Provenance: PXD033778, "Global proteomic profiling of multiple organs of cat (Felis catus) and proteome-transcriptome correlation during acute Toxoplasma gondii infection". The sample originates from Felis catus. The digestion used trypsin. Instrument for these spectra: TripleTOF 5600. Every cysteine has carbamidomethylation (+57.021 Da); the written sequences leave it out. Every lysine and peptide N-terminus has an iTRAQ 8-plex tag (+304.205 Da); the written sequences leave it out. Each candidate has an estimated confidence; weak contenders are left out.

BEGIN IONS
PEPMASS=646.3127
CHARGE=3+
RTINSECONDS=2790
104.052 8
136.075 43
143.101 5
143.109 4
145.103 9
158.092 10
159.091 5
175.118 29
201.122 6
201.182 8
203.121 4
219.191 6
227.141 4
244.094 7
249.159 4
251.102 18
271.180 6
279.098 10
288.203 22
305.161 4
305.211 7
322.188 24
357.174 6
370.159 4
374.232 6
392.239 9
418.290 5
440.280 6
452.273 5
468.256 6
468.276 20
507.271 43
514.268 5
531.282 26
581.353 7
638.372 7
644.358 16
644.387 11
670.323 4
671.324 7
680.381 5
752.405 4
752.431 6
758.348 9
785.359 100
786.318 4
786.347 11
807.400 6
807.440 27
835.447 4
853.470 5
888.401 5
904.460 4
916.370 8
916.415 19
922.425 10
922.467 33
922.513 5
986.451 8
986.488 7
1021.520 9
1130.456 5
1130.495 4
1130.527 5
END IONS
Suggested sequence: SDYDMVDYLNELR 99%
Modifications: only the fixed ones
Calculated monoisotopic mass: 1935.9191 Da
Precursor error: -1.5 ppm
Share of listed intensity explained: 61%
Cleavages seen: 10 of 12
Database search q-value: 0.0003
Taxon: Felis catus
Residues the ladder does not order: Y8-L9, N10-E11
Identified fragments: y_1 = 175.12; y_2 = 288.20; y_4 = 531.28; y_6 = 807.44; y_7 = 922.47; y_8 = 1021.52; b_1 = 392.24; b_2 = 507.27; b_3 = 670.32; b_4 = 785.36; b_5 = 916.42; b_7 = 1130.50; y_1-17 = 158.09; y_2-17 = 271.18; y_4-17 = 514.27; y_7-18 = 904.46; a_5 = 888.40; NE internal = 244.09; DY-28 internal = 251.10; DY internal = 279.10; LNE internal = 357.17; immonium M = 104.05; immonium Y = 136.08; whole tag = 305.21